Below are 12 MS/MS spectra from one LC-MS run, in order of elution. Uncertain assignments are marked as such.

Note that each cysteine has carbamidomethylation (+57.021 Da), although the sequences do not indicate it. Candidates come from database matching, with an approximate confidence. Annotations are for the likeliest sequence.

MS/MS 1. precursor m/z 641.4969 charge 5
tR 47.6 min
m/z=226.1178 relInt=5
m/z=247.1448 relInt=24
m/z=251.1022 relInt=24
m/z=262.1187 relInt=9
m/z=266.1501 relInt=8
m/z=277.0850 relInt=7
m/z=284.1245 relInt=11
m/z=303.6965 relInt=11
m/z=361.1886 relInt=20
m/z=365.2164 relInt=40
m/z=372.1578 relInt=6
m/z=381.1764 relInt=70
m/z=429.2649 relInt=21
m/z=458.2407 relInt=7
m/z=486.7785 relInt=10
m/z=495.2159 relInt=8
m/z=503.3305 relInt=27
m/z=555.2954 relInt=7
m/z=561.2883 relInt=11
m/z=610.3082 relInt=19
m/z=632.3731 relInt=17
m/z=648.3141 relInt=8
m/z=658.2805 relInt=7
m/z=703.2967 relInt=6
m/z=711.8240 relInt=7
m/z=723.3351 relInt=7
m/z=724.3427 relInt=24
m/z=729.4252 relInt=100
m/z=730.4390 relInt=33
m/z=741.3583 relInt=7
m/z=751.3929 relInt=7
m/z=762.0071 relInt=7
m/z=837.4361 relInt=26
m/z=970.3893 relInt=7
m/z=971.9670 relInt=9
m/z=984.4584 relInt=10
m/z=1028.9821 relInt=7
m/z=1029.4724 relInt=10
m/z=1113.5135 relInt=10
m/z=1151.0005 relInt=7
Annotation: 503.3305 (y4); 632.3731 (y5); 729.4252 (y6); 365.2164 (y6^2); 429.2649 (y7^2); 486.7785 (y8^2); 1028.9821 (y16^2); 247.1448 (b2); 361.1886 (b3); 458.2407 (b4); 555.2954 (b5); 741.3583 (b7); 262.1187 (int FN); 266.1501 (int PPA); 284.1245 (int PAD); 381.1764 (int PPAD); 658.2805 (int PPADYN)
Proposed peptide: VFNPPADYNEDDYYQREDDKPETVKR (probable)
Theoretical neutral mass: 3202.4480 Da | Explained intensity: 59% | Source protein: Adenylate kinase (adk, Q8DS33) | Protein's organism: Streptococcus mutans | Residues whose order the peaks leave open: V1-F2, A6-D7, Y8-E10, D11-D18, T23-R26

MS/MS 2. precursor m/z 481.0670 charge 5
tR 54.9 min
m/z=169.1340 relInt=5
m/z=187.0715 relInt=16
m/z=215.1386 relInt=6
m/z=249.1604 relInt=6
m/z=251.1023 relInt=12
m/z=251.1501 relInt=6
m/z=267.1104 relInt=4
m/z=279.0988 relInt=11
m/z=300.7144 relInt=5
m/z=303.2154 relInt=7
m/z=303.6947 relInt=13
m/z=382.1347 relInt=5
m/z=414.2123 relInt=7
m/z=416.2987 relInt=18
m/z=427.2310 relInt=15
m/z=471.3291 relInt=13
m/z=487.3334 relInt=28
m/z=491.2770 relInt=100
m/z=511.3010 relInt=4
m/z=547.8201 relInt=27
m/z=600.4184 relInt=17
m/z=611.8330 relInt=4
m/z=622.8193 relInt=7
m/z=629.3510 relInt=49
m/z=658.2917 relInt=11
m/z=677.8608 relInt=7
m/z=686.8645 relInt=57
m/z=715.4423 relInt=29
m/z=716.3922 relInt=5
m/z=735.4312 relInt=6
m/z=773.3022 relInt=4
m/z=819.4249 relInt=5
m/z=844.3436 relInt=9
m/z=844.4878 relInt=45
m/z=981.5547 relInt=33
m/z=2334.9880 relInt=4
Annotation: 487.3334 (y4); 600.4184 (y5); 300.7144 (y5^2); 715.4423 (y6)
Proposed peptide: AFLNGRVDLAQAEAVMDLIRAK (possible)

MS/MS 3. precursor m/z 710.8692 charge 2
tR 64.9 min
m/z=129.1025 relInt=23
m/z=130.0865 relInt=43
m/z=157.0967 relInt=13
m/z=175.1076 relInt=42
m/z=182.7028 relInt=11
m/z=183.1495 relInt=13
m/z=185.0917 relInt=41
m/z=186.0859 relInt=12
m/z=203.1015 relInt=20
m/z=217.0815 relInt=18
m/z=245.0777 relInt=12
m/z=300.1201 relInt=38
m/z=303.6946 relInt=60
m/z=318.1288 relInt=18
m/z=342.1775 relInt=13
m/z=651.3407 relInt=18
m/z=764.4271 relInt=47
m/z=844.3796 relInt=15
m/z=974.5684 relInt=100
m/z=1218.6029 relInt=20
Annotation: 651.3407 (y5); 764.4271 (y6); 974.5684 (y8); 203.1015 (b2); 318.1288 (b3); 129.1025 (y1-H2O); 130.0865 (y1-NH3); 185.0917 (b2-H2O); 300.1201 (b3-H2O); 175.1076 (a2); 217.0815 (int TD); 245.0777 (int DE); 342.1775 (int LNN)
Proposed peptide: TTDEPILNNLYK (probable)
Theoretical neutral mass: 1419.7246 Da | Explained intensity: 75% | Source protein: Methionine import ATP-binding protein MetN (metN, Q93DA2) | Protein's organism: Streptococcus mutans | Residues whose order the peaks leave open: P5-I6, N8-K12

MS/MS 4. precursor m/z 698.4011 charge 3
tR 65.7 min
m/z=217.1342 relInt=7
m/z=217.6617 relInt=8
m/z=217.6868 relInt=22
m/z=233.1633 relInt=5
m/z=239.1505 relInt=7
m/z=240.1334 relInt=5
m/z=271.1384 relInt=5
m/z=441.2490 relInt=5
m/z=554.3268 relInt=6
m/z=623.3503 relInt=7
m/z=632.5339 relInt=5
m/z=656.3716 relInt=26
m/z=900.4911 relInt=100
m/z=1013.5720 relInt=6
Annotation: 656.3716 (y6); 900.4911 (y8); 1013.5720 (y9); 239.1505 (b2-H2O); 240.1334 (b2-NH3); 623.3503 (b6-NH3); 271.1384 (int GVN); 441.2490 (int PNTK); 554.3268 (int PNTKI)
Proposed peptide: QKGVNIPNTKIPFPALAER (possible)

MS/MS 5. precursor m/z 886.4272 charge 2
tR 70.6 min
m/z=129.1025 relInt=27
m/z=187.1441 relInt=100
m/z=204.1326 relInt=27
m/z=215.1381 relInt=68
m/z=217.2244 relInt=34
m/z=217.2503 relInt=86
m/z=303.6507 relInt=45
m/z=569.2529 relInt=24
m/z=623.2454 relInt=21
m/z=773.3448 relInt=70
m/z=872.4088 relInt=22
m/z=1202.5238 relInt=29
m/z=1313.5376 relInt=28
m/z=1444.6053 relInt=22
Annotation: 204.1326 (y2); 569.2529 (y5); 773.3448 (y7); 872.4088 (y8); 1202.5238 (y11); 215.1381 (b2); 129.1025 (y1-H2O); 187.1441 (a2)
Proposed peptide: TLLNQDSQVGFSYDGK (probable)
Theoretical neutral mass: 1770.8424 Da | Explained intensity: 61% | Source protein: Glucosyltransferase-I (gtfB, P08987) | Protein's organism: Streptococcus mutans | Residues whose order the peaks leave open: T1-L2, L3-Q5, D6-Q8, G10-F11, S12-D14, G15-K16

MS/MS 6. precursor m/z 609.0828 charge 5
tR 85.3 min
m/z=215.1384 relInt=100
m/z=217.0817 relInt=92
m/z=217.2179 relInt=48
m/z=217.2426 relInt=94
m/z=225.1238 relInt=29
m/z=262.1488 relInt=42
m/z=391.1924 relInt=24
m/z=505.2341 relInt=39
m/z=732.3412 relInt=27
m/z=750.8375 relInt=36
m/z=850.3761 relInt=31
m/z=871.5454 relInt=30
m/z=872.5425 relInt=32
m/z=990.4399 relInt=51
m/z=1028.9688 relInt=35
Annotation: 262.1488 (y2); 391.1924 (y3); 505.2341 (y4); 990.4399 (y8); 750.8375 (y12^2); 850.3761 (y14^2); 1028.9688 (y17^2); 225.1238 (b2-H2O); 215.1384 (a2); 217.0817 (int SE)
Proposed peptide: ELSEEFIHDELAQMNHKIEQDNESR (probable)
Theoretical neutral mass: 3040.3832 Da | Explained intensity: 67% | Source protein: Elongation factor Ts (tsf, Q8DS12) | Protein's organism: Streptococcus mutans | Residues whose order the peaks leave open: E1-H8, D9-L11, A12-Q13, M14-K17, I18-D21, S24-R25

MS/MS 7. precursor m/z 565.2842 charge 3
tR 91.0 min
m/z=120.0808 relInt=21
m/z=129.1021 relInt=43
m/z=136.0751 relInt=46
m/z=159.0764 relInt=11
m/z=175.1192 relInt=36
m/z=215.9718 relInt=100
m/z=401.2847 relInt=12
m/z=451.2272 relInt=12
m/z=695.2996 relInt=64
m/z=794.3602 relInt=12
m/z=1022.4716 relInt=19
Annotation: 175.1192 (y1); 451.2272 (y3); 695.2996 (y5); 794.3602 (y6); 1022.4716 (y8); 159.0764 (b2); 120.0808 (F immonium)
Proposed peptide: GTSNALKDLVEDFER (probable)
Theoretical neutral mass: 1692.8319 Da | Explained intensity: 46% | Residues whose order the peaks leave open: G1-T2, S3-K7, D8-L9, E11-D12, F13-E14

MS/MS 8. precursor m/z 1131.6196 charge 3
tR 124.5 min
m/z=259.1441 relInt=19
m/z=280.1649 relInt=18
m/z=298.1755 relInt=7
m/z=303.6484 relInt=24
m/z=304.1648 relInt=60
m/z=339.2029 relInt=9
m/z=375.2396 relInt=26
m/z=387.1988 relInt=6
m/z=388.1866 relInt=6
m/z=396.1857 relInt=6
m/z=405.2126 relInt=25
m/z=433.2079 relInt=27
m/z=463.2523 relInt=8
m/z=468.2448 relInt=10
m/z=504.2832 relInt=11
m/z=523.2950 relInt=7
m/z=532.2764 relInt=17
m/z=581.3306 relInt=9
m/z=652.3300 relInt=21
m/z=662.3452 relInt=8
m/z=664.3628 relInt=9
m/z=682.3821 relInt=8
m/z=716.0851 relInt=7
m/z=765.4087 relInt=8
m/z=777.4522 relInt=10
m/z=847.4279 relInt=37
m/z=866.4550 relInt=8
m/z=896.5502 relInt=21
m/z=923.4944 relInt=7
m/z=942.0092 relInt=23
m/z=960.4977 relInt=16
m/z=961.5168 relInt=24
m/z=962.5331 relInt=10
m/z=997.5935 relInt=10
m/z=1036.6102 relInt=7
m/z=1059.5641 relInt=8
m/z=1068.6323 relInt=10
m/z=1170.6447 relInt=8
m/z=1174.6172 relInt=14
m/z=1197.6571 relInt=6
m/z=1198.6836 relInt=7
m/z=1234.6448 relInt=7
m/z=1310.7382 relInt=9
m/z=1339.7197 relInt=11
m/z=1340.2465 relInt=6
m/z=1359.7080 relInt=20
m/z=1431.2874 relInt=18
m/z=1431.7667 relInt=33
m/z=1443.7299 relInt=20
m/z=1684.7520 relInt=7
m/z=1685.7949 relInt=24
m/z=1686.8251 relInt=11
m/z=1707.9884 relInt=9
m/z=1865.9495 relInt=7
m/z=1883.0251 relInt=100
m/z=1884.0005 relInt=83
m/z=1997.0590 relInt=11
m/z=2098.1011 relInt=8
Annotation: 463.2523 (y5); 662.3452 (y7); 847.4279 (y9); 960.4977 (y10); 1059.5641 (y11); 1174.6172 (y12); 1359.7080 (y14); 1883.0251 (y19); 942.0092 (y19^2); 1431.2874 (y28^2); 304.1648 (b3); 532.2764 (b5); 387.1988 (y8-NH3^2); 504.2832 (a5); 280.1649 (int SPI-H2O); 298.1755 (int SPI); 339.2029 (int PIQ); 433.2079 (int GFVE); 468.2448 (int PIQE); 581.3306 (int PIQEL); 652.3300 (int PSPIQE)
Proposed peptide: VGFVEPSPIQELTIPLALEGKDVIGQAQTGTGK (probable)
Theoretical neutral mass: 3391.8239 Da | Explained intensity: 46% | Residues whose order the peaks leave open: V1-F3, V4-E5, P6-I14, P15-E19, G20-K21, G25-Q26, A27-Q28, T29-K33

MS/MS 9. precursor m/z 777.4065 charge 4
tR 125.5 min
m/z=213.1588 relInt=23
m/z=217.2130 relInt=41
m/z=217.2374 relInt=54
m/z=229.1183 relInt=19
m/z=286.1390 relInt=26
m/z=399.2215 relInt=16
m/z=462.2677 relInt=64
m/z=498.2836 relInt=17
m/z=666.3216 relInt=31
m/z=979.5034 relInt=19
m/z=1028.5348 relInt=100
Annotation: 462.2677 (y4); 666.3216 (y6); 979.5034 (y27^3); 286.1390 (b3); 399.2215 (b4); 498.2836 (b5); 213.1588 (int IV); 229.1183 (int LD)
Proposed peptide: GLDIVIVTTANTDEESRELLTGLGM(ox)PFAK (possible)

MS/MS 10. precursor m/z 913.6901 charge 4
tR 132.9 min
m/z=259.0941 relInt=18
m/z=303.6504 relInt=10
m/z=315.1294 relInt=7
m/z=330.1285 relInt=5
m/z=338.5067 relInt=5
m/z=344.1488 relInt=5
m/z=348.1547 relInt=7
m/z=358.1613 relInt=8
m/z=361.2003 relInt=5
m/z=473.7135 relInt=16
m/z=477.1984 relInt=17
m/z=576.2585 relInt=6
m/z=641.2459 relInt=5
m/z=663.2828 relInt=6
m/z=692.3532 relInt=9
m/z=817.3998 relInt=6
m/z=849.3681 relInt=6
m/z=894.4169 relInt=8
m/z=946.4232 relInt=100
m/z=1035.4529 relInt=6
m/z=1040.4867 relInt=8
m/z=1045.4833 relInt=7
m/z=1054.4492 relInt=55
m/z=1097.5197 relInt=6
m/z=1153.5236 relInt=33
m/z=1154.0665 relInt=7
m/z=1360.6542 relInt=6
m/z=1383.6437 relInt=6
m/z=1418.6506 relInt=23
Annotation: 663.2828 (y5); 849.3681 (y6); 946.4232 (y7); 473.7135 (y7^2); 1045.4833 (y8); 1040.4867 (y17^2); 348.1547 (b3); 477.1984 (b4); 576.2585 (b5); 817.3998 (b7); 259.0941 (int EE); 315.1294 (int QAD); 330.1285 (int AEE); 358.1613 (int EEV)
Proposed peptide: FAEEVLQADDEVLISVMEHHSNIVPWQEACR (probable)
Theoretical neutral mass: 3650.7134 Da | Explained intensity: 53% | Source protein: Cysteine desulfurase (IGS65_006575, A0AAX1K0X7) | Protein's organism: Streptococcus mutans | Residues whose order the peaks leave open: F1-E3, L6-Q7, A8-I14, S15-I23, Q27-R31

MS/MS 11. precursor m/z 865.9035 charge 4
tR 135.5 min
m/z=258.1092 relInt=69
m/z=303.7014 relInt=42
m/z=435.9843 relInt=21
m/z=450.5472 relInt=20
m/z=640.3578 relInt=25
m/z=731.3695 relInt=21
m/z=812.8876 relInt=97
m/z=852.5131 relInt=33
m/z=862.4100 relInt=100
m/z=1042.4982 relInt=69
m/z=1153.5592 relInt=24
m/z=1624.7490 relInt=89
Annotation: 731.3695 (y6); 862.4100 (y7); 1153.5592 (y9); 258.1092 (b3)
Proposed peptide: AEGFEATDEEIEKEISDLATEYKMEAEQVR (possible)

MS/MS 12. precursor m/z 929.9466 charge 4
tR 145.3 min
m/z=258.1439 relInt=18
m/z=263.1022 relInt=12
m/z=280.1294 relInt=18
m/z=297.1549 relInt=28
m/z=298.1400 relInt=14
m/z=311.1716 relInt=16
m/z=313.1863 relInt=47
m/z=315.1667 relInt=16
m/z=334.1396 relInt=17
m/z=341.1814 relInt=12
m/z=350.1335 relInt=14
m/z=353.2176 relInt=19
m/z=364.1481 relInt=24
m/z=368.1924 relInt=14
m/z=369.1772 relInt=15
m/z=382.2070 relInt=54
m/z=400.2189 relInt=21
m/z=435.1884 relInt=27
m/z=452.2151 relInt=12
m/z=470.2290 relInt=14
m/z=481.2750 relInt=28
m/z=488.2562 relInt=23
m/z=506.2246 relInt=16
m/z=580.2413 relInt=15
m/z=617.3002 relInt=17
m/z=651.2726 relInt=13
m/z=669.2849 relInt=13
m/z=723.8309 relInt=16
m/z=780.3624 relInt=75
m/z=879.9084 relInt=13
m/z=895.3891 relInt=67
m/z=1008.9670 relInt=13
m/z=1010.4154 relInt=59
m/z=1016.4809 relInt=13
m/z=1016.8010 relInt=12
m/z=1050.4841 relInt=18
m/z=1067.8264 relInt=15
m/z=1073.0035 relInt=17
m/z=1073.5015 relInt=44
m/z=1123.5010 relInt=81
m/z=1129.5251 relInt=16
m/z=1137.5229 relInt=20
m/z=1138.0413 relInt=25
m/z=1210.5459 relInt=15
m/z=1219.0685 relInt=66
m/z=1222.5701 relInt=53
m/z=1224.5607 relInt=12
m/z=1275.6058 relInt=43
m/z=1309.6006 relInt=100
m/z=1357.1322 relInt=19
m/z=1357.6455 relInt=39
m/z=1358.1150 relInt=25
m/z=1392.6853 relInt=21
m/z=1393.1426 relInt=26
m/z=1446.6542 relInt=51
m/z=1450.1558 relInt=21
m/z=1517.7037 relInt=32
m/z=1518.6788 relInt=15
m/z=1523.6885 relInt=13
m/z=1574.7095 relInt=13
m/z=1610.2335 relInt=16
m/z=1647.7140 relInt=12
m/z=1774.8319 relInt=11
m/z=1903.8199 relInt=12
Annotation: 488.2562 (y4); 617.3002 (y5); 780.3624 (y6); 895.3891 (y7); 1010.4154 (y8); 1123.5010 (y9); 1222.5701 (y10); 1309.6006 (y11); 1446.6542 (y12); 723.8309 (y12^2); 1517.7037 (y13); 1903.8199 (y16); 1008.9670 (y17^2); 1073.0035 (y18^2); 1137.5229 (y19^2); 1219.0685 (y20^2); 1275.6058 (y21^2); 1357.1322 (y22^2); 1450.1558 (y24^2); 1523.6885 (y25^2); 1073.5015 (y27^3); 313.1863 (b3); 400.2189 (b4); 1210.5459 (y20-NH3^2); 382.2070 (b4-H2O); 481.2750 (b5-H2O); 258.1439 (int EK); 263.1022 (int FD); 297.1549 (int QSV-H2O); 315.1667 (int QSV); 334.1396 (int FDA); 350.1335 (int DAY); 364.1481 (int TFD); 435.1884 (int ATFD); 1357.6455 (y22^2 iso1)
Proposed peptide: ALQSVATFDAYIYEKLEQEAHSVLDDYENQAR (confident)
Theoretical neutral mass: 3715.7642 Da | Explained intensity: 72% | Source protein: Universal stress protein (IGS65_009305, A0AAX1K329) | Protein's organism: Streptococcus mutans | Residues whose order the peaks leave open: A1-Q3, A6-T7, D9-A10, E17-E19, N29-R32

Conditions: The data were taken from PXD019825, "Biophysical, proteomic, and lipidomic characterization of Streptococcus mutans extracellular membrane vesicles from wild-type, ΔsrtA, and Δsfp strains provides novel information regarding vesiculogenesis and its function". The sample is from Streptococcus mutans serotype C. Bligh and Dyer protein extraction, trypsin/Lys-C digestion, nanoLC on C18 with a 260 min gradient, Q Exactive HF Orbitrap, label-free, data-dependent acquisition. The sample: material: cytoplasmic membrane; medium: Terleckyj defined medium; genotype: sfp deletion. Protease: trypsin. What were the spectra measured on? Q Exactive HF.